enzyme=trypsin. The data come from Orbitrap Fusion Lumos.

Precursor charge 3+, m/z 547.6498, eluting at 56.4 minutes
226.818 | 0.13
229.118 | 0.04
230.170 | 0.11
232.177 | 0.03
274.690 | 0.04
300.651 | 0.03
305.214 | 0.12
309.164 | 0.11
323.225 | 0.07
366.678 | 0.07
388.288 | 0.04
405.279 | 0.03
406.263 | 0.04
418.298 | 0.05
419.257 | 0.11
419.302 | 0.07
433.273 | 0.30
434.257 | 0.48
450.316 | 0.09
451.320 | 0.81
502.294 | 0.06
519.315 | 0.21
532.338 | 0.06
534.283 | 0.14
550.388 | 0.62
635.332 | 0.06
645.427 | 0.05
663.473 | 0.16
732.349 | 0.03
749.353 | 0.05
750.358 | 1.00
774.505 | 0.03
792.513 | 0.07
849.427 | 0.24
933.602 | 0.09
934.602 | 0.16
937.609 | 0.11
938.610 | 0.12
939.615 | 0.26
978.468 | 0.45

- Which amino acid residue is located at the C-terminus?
  K, that is, lysine.

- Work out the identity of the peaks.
  y1 (451.320); y2 (550.388); y3 (663.473); y4 (792.513); b1 (419.257); b2 (534.283); b3 (635.332); b4 (750.358); b5 (849.427); b6 (978.468); y4-18 (774.505); b4-18 (732.349); internal VE (229.118); cleaved tag (305.214)

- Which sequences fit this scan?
  1. [+304.2071]-NDTDVEIVK[+304.2071] [99%]

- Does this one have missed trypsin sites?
  Count: 0.

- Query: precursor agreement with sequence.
  Computed m/z 547.6499, giving -0.1 ppm error.